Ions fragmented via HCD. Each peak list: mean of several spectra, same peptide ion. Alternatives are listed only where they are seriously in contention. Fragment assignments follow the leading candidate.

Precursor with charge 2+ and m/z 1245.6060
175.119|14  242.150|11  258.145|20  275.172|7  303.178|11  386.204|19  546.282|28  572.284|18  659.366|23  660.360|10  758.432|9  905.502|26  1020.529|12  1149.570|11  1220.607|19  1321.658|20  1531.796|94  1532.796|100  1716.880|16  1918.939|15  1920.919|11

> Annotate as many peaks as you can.
1532.796 -> y13 isotope, 1531.796 -> y13, 546.282 -> y4, 905.502 -> y7, 659.366 -> y5, 258.145 -> b3, 1321.658 -> y11, 1220.607 -> y10, 386.204 -> b4, 572.284 -> b5, 1716.880 -> y15, 1918.939 -> y17, 175.119 -> y1, 1020.529 -> y8, 303.178 -> y2, 1149.570 -> y9, 242.150 -> int. LQ, 660.360 -> y5 isotope, 758.432 -> y6

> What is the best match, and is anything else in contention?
{"SGLQWSDGQPLTAEDFVLGWQR": "high"}

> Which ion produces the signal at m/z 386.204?
The peak at m/z 386.204 is b4: the first 4 residues (SGLQ), charge 1+.

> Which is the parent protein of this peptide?
Probable deoxycholate-binding periplasmic protein YgiS (ygiS, Q46863), residues 99 to 120.

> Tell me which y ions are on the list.
y1, y2, y4, y5, y6, y7, y8, y9, y10, y11, y13, y15 and y17.

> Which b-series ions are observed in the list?
b3, b4 and b5.